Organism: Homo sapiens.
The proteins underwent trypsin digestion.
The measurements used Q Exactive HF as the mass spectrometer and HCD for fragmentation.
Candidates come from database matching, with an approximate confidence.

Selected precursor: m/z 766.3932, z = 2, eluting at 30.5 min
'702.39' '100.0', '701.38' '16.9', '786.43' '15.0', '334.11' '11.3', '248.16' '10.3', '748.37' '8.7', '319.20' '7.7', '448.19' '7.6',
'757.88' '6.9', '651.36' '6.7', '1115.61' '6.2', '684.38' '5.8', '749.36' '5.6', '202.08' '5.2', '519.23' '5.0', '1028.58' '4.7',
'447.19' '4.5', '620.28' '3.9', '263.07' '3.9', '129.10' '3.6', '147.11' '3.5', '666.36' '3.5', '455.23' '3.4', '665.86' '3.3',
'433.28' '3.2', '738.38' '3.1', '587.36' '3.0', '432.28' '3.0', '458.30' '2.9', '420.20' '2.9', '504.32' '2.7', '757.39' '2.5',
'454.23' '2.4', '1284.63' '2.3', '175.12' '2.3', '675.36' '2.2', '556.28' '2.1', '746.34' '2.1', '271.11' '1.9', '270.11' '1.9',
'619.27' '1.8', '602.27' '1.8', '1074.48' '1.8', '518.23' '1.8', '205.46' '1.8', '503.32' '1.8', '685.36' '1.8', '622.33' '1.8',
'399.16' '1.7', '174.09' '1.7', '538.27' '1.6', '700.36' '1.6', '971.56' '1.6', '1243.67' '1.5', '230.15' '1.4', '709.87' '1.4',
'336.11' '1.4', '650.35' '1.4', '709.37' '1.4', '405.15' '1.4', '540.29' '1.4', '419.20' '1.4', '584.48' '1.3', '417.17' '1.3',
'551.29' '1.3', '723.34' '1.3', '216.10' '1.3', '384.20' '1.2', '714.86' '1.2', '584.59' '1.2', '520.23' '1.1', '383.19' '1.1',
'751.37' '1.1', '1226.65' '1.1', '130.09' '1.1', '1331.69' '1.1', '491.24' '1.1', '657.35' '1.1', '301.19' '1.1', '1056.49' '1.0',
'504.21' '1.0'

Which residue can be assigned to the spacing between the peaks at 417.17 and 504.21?
The gap amounts to 87.04; the matching residue is serine (S) at residue mass 87.03.

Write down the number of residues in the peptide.
The peptide has 16 residues.

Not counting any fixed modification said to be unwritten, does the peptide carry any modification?
No, none.

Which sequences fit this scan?
NSSQSGGKPGSSPITK, probability 99%

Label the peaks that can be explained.
- y1 +K, 147.11
- y2 +T, 248.16
- y4 +PI, 458.30
- y8, 786.43
- y10 +GK, 971.56
- y11 +G, 1028.58
- y12 +S, 1115.61
- y13 +Q, 1243.67
- y13^2, 622.33
- y14^2 +S, 665.86
- y15^2 +S, 709.37
- b2 +NS, 202.08
- b4 +SQ, 417.17
- b5 +S, 504.21
- b8 +GGK, 746.34
- b12, 1074.48
- b14 +PI, 1284.63
- y1-H2O, 129.10
- y1-NH3, 130.09
- y2-H2O, 230.15
- y13-NH3, 1226.65
- y14-NH3^2, 657.35
- y15-H2O^2, 700.36
- b3-H2O, 271.11
- b4-H2O, 399.16
- a2, 174.09
- precursor-H2O^2, 757.39
- precursor-NH3^2, 757.88
- y14^2 iso1, 666.36
- y15^2 iso1, 709.87